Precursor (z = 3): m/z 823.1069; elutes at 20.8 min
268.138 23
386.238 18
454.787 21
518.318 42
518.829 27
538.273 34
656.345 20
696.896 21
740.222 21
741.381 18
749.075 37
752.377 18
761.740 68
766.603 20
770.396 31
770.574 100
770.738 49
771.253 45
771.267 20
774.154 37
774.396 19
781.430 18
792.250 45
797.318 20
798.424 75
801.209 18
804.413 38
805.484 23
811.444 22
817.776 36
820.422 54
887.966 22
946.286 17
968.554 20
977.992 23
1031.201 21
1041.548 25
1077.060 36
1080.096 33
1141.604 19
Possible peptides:
  SVKAKTAHIVLEDGTKMKGYSFG, 60%
  anything else, 40%
Peak identities:
386.238: b4
518.318: b10²⁺
538.273: y10²⁺
696.896: b13²⁺
1041.548: y19²⁺
1077.060: y20²⁺

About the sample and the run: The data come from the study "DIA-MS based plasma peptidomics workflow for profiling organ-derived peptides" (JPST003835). Organism(s): Mus musculus. Sample details: material: liver; extract: endogenous peptide extract. The samples were not digested with a protease. Measured on timsTOF HT.